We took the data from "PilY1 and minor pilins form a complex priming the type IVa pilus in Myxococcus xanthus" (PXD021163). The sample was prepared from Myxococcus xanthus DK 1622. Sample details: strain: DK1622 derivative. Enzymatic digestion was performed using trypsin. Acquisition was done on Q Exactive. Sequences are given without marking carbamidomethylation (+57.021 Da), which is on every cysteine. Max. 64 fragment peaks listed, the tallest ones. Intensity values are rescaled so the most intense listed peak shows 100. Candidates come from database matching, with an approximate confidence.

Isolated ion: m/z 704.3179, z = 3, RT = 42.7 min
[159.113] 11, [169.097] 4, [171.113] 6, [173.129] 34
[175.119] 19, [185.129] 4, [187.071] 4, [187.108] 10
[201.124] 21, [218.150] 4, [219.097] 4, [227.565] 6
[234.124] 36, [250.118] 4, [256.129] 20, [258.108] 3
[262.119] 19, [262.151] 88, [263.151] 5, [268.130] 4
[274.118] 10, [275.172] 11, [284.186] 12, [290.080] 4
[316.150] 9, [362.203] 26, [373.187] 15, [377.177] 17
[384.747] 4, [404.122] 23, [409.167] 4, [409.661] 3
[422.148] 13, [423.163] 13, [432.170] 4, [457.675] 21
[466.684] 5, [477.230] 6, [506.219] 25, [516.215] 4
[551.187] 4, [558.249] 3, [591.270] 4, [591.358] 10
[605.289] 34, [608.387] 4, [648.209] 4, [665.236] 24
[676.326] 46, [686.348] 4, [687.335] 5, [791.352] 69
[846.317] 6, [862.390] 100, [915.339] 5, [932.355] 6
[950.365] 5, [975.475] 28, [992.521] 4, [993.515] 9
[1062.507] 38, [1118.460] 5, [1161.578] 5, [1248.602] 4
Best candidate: NFCENPTSVSIADAVEDSR 99%
Modifications: only the fixed ones
Monoisotopic mass: 2109.9273 Da
Mass error: +2.2 ppm
Intensity explained: 75%
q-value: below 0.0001
Protein: 5'-nucleotidase family protein (MXAN_2661, Q1D8Z3)
Position in protein: 770-788
Organism: Myxococcus xanthus
Residues the ladder does not order: N1-F2, P6-T7
Peak labels: 159.113 int. SV-CO, 169.097 int. SV-H2O, 171.113 int. AV, 173.129 int. SI-CO, 175.119 y1, 185.129 int. IA, 187.071 int. AD, 187.108 int. SV, 201.124 int. SI, 234.124 a2, 258.108 int. ADA, 262.119 b2, 262.151 y2, 290.080 int. CE, 377.177 y3, 404.122 int. CEN, 422.148 b3, 506.219 y4, 551.187 b4, 605.289 y5, 648.209 b5-NH3, 665.236 b5, 676.326 y6, 791.352 y7, 846.317 b7-NH3, 862.390 y8, 932.355 b8-H2O, 950.365 b8, 975.475 y9, 1062.507 y10, 1118.460 b10-H2O, 1161.578 y11, 1248.602 y12